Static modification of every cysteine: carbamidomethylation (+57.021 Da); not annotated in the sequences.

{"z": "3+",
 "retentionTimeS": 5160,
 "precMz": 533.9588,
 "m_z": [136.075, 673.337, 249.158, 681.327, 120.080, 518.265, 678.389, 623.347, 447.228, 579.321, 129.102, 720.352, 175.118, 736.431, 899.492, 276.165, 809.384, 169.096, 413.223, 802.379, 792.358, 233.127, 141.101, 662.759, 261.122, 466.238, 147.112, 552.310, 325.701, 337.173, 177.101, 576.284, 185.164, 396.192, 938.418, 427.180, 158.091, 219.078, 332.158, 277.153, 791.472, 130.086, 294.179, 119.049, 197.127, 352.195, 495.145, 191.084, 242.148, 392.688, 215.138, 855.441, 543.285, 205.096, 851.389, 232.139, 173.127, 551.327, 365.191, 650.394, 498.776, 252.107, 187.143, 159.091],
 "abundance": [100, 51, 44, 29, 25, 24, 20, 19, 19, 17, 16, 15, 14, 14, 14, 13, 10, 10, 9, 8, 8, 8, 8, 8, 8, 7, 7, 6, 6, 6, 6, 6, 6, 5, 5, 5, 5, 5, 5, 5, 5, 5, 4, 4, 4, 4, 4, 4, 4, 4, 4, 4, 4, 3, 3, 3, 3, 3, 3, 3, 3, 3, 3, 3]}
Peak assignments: 136.08: Imm-Y | 158.09: y1-NH3 | 175.12: y1 | 187.14: a2 | 197.13: b2-H2O | 215.14: b2 | 232.14: y2 | 242.15: int(IQ) | 252.11: int(HN) | 332.16: y6-H2O++ | 352.20: b3 | 365.19: int(LHN) | 396.19: y7-H2O++ | 447.23: y4 | 466.24: b4 | 518.27: y5 | 551.33: a5 | 579.32: b5 | 650.39: a6 | 678.39: b6 | 681.33: y6 | 791.47: b7 | 792.36: y7-NH3 | 809.38: y7
Putative IDs: {"TLHNLVIQYASQGR": "99%"}
Mods: none
Elemental formula: C70H114N22O21
Monoisotopic mass: 1598.8529 Da
Intensity explained: 44%
Cleavages seen: 11 of 13

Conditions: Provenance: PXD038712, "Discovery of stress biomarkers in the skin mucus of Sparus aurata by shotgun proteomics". The sample was obtained from Sparus aurata. Digestion: trypsin. Source instrument: Q Exactive.